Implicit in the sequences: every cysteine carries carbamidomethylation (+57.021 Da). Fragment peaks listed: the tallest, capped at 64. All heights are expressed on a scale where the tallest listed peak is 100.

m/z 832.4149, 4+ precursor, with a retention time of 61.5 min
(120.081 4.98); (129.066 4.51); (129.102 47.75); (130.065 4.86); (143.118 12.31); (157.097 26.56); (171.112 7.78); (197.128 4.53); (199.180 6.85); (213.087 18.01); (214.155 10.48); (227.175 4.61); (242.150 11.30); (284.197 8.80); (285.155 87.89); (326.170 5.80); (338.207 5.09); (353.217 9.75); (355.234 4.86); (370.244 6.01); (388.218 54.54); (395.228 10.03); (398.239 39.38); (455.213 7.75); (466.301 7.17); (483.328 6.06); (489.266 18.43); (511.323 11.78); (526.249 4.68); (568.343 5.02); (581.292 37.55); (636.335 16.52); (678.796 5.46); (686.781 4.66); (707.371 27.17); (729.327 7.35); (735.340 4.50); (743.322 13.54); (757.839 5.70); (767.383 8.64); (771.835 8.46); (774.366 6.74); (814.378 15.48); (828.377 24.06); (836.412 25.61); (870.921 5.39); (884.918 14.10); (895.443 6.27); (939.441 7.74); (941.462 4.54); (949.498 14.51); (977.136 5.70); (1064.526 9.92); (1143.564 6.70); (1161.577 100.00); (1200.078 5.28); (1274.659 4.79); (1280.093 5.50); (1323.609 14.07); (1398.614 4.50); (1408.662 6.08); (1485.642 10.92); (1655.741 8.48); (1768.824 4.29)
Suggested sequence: GVQLLGLSCDDIQSHKDWIPDIEAFTPGSK (secure)
Monoisotopic mass: 3325.6289 Da; Matched intensity: 77%; Bonds covered: 17 of 29; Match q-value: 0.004; Protein: Peroxiredoxin (DARMORV10_C05P35800.1, A0A816L1W2); Position in protein: 64-93; Taxon: Brassica napus; Observed mass: 3325.630 Da
Assignments:
- 388.218: y4
- 489.266: y5 +T
- 636.335: y6 +F
- 707.371: y7 +A
- 836.412: y8 +E
- 949.498: y9 +I
- 1064.526: y10 +D
- 1161.577: y11 +P
- 581.292: y11 2+
- 1274.659: y12 +I
- 1200.078: y21 2+
- 1280.093: y22 2+ +C
- 1323.609: y23 2+ +S
- 1408.662: y25 2+ +GL
- 939.441: y25 3+
- 977.136: y26 3+ +L
- 157.097: b2 +GV
- 285.155: b3 +Q
- 398.239: b4 +L
- 511.323: b5 +L
- 568.343: b6 +G
- 1143.564: y11-H2O
- 129.102: a2
- 370.244: a4
- 483.328: a5
- 143.118: LG-CO internal
- 171.112: LG internal
- 199.180: LL-CO internal
- 213.087: PD internal
- 214.155: QL-CO internal
- 227.175: LL internal
- 242.150: QL internal
- 284.197: LLG internal
- 326.170: IPD internal
- 355.234: QLL internal
- 455.213: PDIE internal
- 526.249: PDIEA internal
- 120.081: imm F

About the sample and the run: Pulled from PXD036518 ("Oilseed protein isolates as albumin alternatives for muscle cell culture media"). Experimental condition: organism: Brassica napus; material: rapeseed protein isolate; extract: alkaline extraction, acid precipitation, soluble at pH 7.2, ultrafiltration 3 kDa. Proteolysis: trypsin. MS2 spectra: HCD, acquired on Orbitrap Exploris 480.